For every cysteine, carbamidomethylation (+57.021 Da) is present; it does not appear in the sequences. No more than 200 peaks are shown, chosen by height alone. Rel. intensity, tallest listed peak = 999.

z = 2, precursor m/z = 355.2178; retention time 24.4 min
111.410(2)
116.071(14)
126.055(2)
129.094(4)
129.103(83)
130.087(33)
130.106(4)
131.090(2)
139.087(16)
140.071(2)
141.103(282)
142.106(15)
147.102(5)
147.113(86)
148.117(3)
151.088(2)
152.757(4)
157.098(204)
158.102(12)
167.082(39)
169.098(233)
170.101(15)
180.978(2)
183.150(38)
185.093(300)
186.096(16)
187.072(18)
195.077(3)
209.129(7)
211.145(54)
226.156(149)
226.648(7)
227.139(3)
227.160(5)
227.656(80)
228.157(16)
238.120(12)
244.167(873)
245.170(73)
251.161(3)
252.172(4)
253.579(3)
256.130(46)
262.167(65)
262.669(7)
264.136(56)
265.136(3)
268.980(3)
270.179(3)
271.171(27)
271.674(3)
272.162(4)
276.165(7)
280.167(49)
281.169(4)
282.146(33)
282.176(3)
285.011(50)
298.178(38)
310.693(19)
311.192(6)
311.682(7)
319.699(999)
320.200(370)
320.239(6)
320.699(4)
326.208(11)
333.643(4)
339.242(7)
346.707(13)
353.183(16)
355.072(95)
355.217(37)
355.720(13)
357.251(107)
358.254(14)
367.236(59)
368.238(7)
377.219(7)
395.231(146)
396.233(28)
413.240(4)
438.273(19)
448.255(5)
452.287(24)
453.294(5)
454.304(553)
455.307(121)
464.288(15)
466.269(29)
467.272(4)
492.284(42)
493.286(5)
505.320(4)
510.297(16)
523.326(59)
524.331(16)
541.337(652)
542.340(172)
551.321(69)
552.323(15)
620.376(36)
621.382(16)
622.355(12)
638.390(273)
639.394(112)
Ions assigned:
y1 +K: 147.11
y2 +P: 244.17
y3 +L: 357.25
y4 +P: 454.30
y4^2: 227.66
y5 +S: 541.34
y5^2: 271.17
y6 +P: 638.39
y6^2: 319.70
b2 +AP: 169.10
b3 +S: 256.13
b4 +P: 353.18
b5 +L: 466.27
y1-18: 129.10
y1-17: 130.09
y2-18: 226.16
y2-17: 227.14
y3-18: 339.24
y5-18: 523.33
y5-18^2: 262.17
y6-18: 620.38
y6-18^2: 310.69
b2-18: 151.09
b3-18: 238.12
b5-18: 448.26
a2: 141.10
a5: 438.27
precursor-17^2: 346.71
precursor^2: 355.22
internal PS-28: 157.10
internal PS-18: 167.08
internal PL-28: 183.15
internal PS: 185.09
internal PL: 211.15
internal PSP-18: 264.14
internal SPL-18: 280.17
internal PSP: 282.15
internal SPL: 298.18
internal PSPL: 395.23
internal PSPLP: 492.28
y1-18 isotope: 130.11
y1-17 isotope: 131.09
a2 isotope: 142.11
y1 isotope: 148.12
internal PS-28 isotope: 158.10
b2 isotope: 170.10
internal PS isotope: 186.10
y2-18 isotope: 227.16
y4^2 isotope: 228.16
y2 isotope: 245.17
y5-18^2 isotope: 262.67
y5^2 isotope: 271.67
internal SPL-18 isotope: 281.17
y6-18^2 isotope: 311.19
y6^2 isotope: 320.20
y6^2 2nd isotope: 320.70
precursor^2 isotope: 355.72
y3 isotope: 358.25
internal PSPL isotope: 396.23
y4 isotope: 455.31
b5 isotope: 467.27
internal PSPLP isotope: 493.29
y5-18 isotope: 524.33
y5 isotope: 542.34
y6-18 isotope: 621.38
y6 isotope: 639.39
Best match: APSPLPK, probability 0.99
Precursor mass error: +5.7 ppm
Bond coverage: 6 of 6
Order not shown by the fragments: none

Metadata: This one is from Homo sapiens. The protease used was trypsin. Fragmentation was carried out by HCD.